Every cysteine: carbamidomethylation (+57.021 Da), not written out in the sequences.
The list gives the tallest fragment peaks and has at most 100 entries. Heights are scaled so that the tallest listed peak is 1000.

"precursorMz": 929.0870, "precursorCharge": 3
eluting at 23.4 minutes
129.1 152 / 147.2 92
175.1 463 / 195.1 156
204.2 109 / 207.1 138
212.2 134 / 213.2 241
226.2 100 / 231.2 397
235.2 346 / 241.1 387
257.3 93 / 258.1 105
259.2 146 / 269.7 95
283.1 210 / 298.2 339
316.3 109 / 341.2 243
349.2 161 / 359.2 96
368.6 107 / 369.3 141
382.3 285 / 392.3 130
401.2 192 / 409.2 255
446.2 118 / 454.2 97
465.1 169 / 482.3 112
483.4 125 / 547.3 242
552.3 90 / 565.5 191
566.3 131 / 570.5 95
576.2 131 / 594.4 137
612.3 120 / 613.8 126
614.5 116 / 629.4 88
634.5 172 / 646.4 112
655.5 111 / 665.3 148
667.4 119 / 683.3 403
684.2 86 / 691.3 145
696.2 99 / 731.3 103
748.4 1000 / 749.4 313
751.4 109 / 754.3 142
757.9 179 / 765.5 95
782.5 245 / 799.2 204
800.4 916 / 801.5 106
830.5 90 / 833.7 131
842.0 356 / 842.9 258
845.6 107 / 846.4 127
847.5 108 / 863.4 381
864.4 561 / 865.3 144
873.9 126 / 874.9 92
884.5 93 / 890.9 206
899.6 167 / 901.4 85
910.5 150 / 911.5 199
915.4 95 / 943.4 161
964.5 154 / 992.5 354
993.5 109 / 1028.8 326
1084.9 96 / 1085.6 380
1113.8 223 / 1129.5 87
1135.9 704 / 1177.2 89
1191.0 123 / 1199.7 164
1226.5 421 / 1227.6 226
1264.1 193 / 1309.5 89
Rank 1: EEGAQTLEEDRAQTPHEDGGPQPHR with an M+1 precursor
Reliability: 0.75
Also possible: EEGAQTLEEDRAQ(deam)TPHEDGGPQPHR 0.05
Deamidation and a 13C precursor both add about 1 Da.
Protein: E3 ubiquitin-protein ligase TRIM56 (TRIM56, Q9BRZ2); Neutral mass: 2784.239 Da (M+1 peak)
Fragment ions (top candidate): 175.1: y1, 409.2: y3, 634.5: y5, 691.3: y6, 748.4: y7, 863.4: y8, 992.5: y9, 1129.5: y10, 1226.5: y11, 613.8: y11++, 842.0: y15++, 899.6: y16++, 1028.8: y18++, 1135.9: y20++, 1199.7: y21++, 800.4: y21+++, 259.2: b2, 665.3: b12++, 241.1: b2-H2O, 231.2: a2, 359.2: a4, 749.4: y7 13C, 993.5: y9 13C, 1227.6: y11 13C

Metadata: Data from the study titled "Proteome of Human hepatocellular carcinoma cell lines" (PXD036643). Organism: Homo sapiens. Sample details: run type: fraction series; strain: HCCLM3; material: cultured cells; health: hepatocellular carcinoma; medium: DMEM with 10% fetal bovine serum; extract: whole-cell lysate tryptic peptides, high-pH reversed-phase fractionated; fraction: 1. Protein cleavage by trypsin. Fragmentation: HCD; instrument: Q Exactive HF. Fragment m/z values are accurate only to about 0.5.